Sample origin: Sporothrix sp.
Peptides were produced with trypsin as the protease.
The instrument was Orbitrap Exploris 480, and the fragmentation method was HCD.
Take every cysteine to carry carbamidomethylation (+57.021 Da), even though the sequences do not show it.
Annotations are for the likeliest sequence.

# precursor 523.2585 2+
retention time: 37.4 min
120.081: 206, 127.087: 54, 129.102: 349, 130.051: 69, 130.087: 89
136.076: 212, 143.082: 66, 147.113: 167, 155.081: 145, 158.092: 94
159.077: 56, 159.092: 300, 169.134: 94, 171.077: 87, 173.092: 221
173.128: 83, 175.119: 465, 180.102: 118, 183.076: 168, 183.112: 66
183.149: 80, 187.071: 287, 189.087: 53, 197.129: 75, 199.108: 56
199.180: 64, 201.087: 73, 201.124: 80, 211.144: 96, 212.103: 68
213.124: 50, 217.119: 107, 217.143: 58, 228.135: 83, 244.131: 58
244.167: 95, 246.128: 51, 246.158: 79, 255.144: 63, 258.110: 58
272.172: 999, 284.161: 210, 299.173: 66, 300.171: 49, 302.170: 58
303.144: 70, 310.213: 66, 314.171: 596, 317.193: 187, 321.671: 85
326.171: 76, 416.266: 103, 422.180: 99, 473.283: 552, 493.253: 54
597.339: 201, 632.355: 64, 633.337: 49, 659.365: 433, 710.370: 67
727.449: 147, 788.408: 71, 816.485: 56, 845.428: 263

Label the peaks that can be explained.
175.119 is y1+ +R; 246.158 is y2+ +A; 317.193 is y3+ +A; 416.266 is y4+ +V; 473.283 is y5+ +G; 659.365 is y6+ +W; 788.408 is y7+ +Q[Deamidated]; 845.428 is y8+ +G; 201.087 is b2+ +EA; 258.110 is b3+ +G; 158.092 is y1-NH3+; 300.171 is y3-NH3+; 321.671 is y6-NH3++; 183.076 is b2-H2O+; 173.092 is a2+; 228.135 is int. GVA; 299.173 is int. GVAA; 159.092 is imm. W

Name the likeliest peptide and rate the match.
EAGQ[Deamidated]WGVAAR
Conf.: high, 99%

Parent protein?
Enoyl-CoA hydratase (SEUCBS140593_000515, A0ABP0AQF3, Sporothrix eucalyptigena), residues 204 to 213.

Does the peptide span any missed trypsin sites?
None were missed.

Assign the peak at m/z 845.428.
That peak, m/z 845.428, is y8+: the last 8 residues (GQWGVAAR), charge 1+.

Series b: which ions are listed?
b2 and b3.